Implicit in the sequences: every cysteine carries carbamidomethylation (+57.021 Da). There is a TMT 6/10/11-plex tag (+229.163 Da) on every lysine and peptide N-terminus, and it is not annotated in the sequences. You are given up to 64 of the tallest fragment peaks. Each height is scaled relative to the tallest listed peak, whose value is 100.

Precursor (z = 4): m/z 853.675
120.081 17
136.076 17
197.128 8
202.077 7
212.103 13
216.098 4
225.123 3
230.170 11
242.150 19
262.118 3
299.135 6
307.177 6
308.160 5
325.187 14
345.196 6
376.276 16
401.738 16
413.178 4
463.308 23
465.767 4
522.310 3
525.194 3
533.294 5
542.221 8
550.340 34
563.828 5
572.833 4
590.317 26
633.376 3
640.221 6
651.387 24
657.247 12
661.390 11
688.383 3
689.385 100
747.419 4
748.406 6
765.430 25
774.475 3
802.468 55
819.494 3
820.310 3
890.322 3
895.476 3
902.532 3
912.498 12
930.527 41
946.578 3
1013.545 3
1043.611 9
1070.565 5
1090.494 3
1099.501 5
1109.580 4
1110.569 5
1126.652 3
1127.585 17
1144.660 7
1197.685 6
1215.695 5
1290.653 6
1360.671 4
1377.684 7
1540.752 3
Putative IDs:
* ATMGVIQITAPNSNEDYSYGGTFNTSSK (prob. 99%)
Modified residues: only the fixed ones
Cleavages seen: 20 of 27
Measured neutral mass: 3410.671 Da
Explained peaks:
- 120.081: imm(F)
- 136.076: imm(Y)
- 212.103: int PN
- 216.098: int NT
- 230.170: tag ion
- 242.150: int IQ
- 262.118: int FN
- 299.135: int PNS
- 376.276: y1
- 413.178: int PNSN
- 463.308: y2
- 533.294: b3
- 542.221: int PNSNE
- 550.340: y3
- 590.317: b4
- 633.376: y4-H2O
- 651.387: y4
- 657.247: int PNSNED
- 661.390: a5
- 689.385: b5
- 747.419: y5-H2O
- 748.406: y5-NH3
- 765.430: y5
- 774.475: a6
- 802.468: b6
- 895.476: y6-NH3
- 902.532: a7
- 912.498: y6
- 930.527: b7
- 1013.545: y7
- 1043.611: b8
- 1070.565: y8
- 1090.494: y18-NH3 2+
- 1109.580: y9-H2O
- 1110.569: y9-NH3
- 1126.652: b9-H2O
- 1127.585: y9
- 1144.660: b9
- 1197.685: b10-H2O
- 1215.695: b10
- 1290.653: y10
- 1377.684: y11
- 1540.752: y12

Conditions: The sample was taken from Chryseobacterium sp. P567. The digestion used trypsin. Run on Orbitrap Exploris 480, fragmented with HCD.